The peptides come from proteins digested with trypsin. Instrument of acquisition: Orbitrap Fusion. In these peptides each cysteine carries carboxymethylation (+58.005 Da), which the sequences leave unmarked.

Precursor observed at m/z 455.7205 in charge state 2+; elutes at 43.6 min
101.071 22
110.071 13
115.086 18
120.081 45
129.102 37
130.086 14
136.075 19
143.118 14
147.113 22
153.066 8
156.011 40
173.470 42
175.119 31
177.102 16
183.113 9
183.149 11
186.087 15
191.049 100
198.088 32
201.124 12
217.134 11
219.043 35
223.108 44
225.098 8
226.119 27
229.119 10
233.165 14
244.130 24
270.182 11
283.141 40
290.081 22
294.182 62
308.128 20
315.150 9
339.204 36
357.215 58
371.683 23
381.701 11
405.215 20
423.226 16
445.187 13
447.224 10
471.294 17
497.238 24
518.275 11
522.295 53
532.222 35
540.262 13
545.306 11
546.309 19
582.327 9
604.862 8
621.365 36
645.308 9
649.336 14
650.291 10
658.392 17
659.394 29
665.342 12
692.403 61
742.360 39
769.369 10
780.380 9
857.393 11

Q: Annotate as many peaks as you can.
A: y1 at 147.113, y2 at 294.182, y3 at 423.226, y4 at 522.295, y5 at 621.365, y6 at 692.403, b2 at 219.043, b3 at 290.081, y1-H2O at 129.102, y1-NH3 at 130.086, y3-H2O at 405.215, a2 at 191.049, AVV internal at 270.182, immonium F at 120.081

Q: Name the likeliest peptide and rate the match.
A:
- GCAVVEFK 99%

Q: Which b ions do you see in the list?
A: b2 and b3.

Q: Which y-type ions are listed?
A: y1, y2, y3, y4, y5 and y6.

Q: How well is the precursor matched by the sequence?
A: With a calculated m/z of 455.7206, the error comes to -0.2 ppm.